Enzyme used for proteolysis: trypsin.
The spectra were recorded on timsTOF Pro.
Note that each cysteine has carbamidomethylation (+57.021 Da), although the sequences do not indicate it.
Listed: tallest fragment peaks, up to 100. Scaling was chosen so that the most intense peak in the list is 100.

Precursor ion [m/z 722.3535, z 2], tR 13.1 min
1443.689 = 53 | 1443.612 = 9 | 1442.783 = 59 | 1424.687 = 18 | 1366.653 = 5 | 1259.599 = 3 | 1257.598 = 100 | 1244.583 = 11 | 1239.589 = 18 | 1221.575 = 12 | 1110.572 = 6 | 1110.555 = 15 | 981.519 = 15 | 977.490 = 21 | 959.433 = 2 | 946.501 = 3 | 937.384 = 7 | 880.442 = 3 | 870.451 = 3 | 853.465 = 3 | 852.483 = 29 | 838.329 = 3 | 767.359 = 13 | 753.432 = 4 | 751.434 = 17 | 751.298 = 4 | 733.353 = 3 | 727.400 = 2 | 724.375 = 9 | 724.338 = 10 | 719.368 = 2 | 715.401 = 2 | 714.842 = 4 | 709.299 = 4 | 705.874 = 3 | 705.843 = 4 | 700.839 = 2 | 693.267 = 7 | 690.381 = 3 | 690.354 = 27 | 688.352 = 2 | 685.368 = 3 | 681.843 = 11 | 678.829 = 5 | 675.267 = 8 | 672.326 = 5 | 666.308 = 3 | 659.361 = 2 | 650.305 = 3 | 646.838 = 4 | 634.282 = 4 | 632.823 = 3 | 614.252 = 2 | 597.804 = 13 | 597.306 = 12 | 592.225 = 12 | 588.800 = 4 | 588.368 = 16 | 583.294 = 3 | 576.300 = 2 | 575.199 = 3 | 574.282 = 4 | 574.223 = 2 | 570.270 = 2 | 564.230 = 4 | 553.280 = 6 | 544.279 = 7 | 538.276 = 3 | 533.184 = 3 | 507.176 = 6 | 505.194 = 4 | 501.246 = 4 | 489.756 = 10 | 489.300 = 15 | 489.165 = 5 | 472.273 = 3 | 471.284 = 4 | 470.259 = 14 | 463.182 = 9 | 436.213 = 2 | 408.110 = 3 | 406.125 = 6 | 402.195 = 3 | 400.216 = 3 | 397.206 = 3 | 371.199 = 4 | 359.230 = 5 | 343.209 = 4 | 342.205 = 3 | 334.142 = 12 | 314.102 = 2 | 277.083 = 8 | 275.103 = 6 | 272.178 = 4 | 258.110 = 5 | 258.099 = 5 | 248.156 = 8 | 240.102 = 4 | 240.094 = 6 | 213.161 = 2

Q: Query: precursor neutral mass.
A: 1442.692 Da, where the mass equals 2 times (m/z − 1.00728).

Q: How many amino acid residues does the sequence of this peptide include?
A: The peptide has 12 residues.

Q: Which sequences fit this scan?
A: SVM(+15.99)EETYVQITK
P(correct): 99%
Competing matches: none in contention

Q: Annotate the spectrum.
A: 248.156 (y2); 334.142 (b3); 406.125 (M(+15.99)EE internal); 463.182 (b4); 471.284 (y4-H2O); 472.273 (y4-NH3); 489.300 (y4); 505.194 (VM(+15.99)EE internal); 507.176 (M(+15.99)EET internal); 564.230 (a5); 574.223 (b5-H2O); 588.368 (y5); 592.225 (b5); 646.838 (y11-CH4SO++); 675.267 (b6-H2O); 678.829 (y11++); 690.354 (parent-CH4SO++); 693.267 (b6); 751.434 (y6); 838.329 (b7-H2O); 852.483 (y7); 937.384 (b8-H2O); 981.519 (y8); 1110.572 (y9); 1239.589 (y10-H2O); 1257.598 (y10); 1443.689 (parent)

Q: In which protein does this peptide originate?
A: Protein translocation protein SEC63 (SEC63, P14906), residues 167 to 178.

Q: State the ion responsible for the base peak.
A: Peak m/z 1257.598 -> y10: the last 10 residues (MEETYVQITK), charge 1+.

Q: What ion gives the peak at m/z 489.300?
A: The ion y4 accounts for m/z 489.300: the last 4 residues (QITK), charge 1+.